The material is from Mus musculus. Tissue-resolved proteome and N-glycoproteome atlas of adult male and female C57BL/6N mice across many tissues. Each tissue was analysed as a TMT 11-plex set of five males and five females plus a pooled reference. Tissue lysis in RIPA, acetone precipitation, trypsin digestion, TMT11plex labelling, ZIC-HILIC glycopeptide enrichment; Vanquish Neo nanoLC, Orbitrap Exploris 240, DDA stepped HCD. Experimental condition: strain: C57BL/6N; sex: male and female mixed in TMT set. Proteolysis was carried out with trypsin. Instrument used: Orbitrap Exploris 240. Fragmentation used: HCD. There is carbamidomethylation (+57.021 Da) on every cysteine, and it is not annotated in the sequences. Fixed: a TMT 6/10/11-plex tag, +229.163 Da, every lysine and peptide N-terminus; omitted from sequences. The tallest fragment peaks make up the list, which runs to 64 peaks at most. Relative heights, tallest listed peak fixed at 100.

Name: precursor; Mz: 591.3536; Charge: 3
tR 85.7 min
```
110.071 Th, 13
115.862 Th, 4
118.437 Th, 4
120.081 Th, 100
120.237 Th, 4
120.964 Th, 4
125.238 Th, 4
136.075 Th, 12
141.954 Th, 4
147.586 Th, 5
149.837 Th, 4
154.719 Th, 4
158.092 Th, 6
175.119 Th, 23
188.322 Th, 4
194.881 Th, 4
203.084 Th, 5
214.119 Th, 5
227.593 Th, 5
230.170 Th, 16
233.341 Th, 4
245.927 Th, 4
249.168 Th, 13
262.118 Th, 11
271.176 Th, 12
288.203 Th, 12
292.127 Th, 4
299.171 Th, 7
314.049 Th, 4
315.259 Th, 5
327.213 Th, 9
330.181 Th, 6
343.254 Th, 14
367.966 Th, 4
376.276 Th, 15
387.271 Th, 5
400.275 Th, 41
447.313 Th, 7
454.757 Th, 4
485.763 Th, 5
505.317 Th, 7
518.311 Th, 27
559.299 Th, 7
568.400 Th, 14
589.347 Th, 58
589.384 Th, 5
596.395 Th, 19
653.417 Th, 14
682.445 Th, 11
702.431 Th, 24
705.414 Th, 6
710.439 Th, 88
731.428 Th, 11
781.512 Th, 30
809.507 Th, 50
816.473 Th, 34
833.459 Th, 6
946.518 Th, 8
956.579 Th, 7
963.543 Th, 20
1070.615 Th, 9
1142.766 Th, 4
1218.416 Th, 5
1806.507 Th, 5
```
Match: LGPVGGVFNLAMVLR
Conf.: almost certain
Modifications: only the fixed ones
Calculated mass: 1771.0381 Da
From protein: Fatty acid synthase (Fasn, P19096)
Observed mass: 1771.039 Da
Peak labels:
120.08: imm(F)
158.09: y1-NH3
175.12: y1
203.08: internal AM
214.12: internal VGG
230.17: intact tag
262.12: internal FN
271.18: y2-NH3
288.20: y2
299.17: internal NLA
315.26: a1
343.25: b1
387.27: y3
400.28: b2
518.31: y4
568.40: a4
589.35: y5
596.40: b4
653.42: b5
682.45: a6
702.43: y6
710.44: b6
781.51: a7
809.51: b7
816.47: y7
946.52: y8-NH3
956.58: b8
963.54: y8
1070.62: b9